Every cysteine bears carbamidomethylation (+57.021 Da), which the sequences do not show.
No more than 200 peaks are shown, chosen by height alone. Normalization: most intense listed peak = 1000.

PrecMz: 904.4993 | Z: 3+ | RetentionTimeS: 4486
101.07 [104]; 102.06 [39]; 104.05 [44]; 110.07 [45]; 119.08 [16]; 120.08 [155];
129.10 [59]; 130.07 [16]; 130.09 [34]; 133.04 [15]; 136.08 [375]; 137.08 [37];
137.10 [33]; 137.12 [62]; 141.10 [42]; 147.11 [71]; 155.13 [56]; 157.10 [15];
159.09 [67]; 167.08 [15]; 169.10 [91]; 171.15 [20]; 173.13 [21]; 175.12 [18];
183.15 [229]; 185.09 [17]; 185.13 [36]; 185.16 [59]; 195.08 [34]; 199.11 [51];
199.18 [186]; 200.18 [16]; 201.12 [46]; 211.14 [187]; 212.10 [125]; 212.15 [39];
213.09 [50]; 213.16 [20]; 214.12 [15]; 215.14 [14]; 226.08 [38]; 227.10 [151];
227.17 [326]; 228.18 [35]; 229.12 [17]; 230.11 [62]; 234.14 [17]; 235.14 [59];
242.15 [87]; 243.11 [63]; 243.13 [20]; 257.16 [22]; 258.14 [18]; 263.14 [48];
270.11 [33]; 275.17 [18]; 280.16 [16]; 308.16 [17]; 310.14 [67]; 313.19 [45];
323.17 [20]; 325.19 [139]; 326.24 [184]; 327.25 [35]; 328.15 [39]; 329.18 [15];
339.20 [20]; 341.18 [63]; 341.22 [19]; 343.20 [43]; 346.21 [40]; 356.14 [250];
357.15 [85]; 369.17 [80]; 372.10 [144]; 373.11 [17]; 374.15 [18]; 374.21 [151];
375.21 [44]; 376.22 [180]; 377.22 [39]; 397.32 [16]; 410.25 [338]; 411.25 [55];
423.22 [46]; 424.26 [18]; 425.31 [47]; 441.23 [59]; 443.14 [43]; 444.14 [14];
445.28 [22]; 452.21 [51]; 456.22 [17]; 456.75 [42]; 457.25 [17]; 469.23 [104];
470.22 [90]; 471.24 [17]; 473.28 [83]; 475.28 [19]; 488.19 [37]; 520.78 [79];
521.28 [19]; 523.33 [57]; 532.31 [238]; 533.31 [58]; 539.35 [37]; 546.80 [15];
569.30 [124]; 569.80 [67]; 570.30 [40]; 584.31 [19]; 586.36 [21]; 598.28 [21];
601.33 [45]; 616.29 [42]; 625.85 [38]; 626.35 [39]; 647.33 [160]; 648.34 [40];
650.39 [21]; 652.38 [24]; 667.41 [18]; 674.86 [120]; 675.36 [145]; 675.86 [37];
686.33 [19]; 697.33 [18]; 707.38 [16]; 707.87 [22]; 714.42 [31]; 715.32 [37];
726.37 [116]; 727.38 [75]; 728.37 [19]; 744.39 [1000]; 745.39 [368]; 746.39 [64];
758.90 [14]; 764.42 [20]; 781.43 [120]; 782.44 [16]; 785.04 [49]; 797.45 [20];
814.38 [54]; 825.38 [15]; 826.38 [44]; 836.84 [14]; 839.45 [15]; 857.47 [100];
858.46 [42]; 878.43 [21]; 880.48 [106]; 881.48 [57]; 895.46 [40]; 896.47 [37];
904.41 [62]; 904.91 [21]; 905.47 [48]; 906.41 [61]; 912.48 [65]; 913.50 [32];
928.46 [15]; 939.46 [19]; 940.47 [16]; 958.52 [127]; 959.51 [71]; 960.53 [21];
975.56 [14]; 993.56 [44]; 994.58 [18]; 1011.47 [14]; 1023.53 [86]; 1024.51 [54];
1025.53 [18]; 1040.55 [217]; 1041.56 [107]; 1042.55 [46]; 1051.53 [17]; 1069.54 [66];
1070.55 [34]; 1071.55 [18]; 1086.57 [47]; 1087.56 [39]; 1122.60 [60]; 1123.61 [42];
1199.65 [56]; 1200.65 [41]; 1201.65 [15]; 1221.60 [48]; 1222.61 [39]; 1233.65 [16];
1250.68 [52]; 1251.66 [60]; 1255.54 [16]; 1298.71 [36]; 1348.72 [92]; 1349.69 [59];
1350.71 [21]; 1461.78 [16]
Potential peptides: {"LIVVNQNMQPLYVLQTLPN[Deamidated]GVTQK": "confident, 99%"}
Modified residues: deamidation on N19 | Formula: C122H203N31O36S | Calculated mass: 2710.4728 Da | Explained intensity: 49% | Bonds covered: 18 of 23 | Organism: Homo sapiens | Observed mass: 2710.476 Da | Residues the ladder does not order: N7-Q9, P10-L11, Y12-V13
Assignments: Q immonium = 101.07 | M immonium = 104.05 | y1-H2O = 129.10 | y1-NH3 = 130.09 | Y immonium = 136.08 | Y immonium isotope = 137.08 | y1 = 147.11 | a2 = 199.18 | a2 isotope = 200.18 | b2 = 227.17 | b2 isotope = 228.18 | y2-H2O = 257.16 | y2-NH3 = 258.14 | internal-PN[Deamidated]G = 270.11 | y2 = 275.17 | internal-VVN = 313.19 | internal-LQT-H2O = 325.19 | b3 = 326.24 | b3 isotope = 327.25 | internal-QPL = 339.20 | internal-VLQ = 341.22 | internal-LQT = 343.20 | internal-NQN = 357.15 | internal-PN[Deamidated]GV = 369.17 | internal-QNM = 374.15 | internal-PLY = 374.21 | internal-PLY isotope = 375.21 | y3 = 376.22 | y3 isotope = 377.22 | a4 = 397.32 | b4 = 425.31 | internal-VNQN = 456.22 | internal-PN[Deamidated]GVT = 470.22 | internal-PLYV = 473.28 | y4 = 475.28 | internal-NQNM = 488.19 | y5 = 532.31 | y5 isotope = 533.31 | b5 = 539.35 | internal-PN[Deamidated]GVTQ = 598.28 | y6 = 647.33 | y6 isotope = 648.34 | b6-NH3 = 650.39 | b6 = 667.41 | y7-H2O = 726.37 | y7-H2O isotope = 727.38 | y7 = 744.39 | y7 isotope = 745.39 | y7 2nd isotope = 746.39 | y8-H2O = 839.45 | y8 = 857.47 | y8 isotope = 858.46 | y9 = 958.52 | y9 isotope = 959.51 | b9-NH3 = 1023.53 | b9 = 1040.55 | b9 isotope = 1041.56 | y10-NH3 = 1069.54 | y10-NH3 isotope = 1070.55 | y10-NH3 2nd isotope = 1071.55 | y10 = 1086.57 | y10 isotope = 1087.56 | y11 = 1199.65 | y11 isotope = 1200.65 | y11 2nd isotope = 1201.65 | b11-NH3 = 1233.65 | b11 = 1250.68 | y13 = 1461.78

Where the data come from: organism=Homo sapiens. Experimental condition: strain: HEK293T; material: nuclear extract pull-down; extract: mononucleosome pull-down, in-gel digest; bait: H2AK119ub1 mononucleosome and unmodified H2A mononucleosome mixed. Enzyme used for proteolysis: trypsin. MS instrument: Q Exactive | fragmentation: HCD.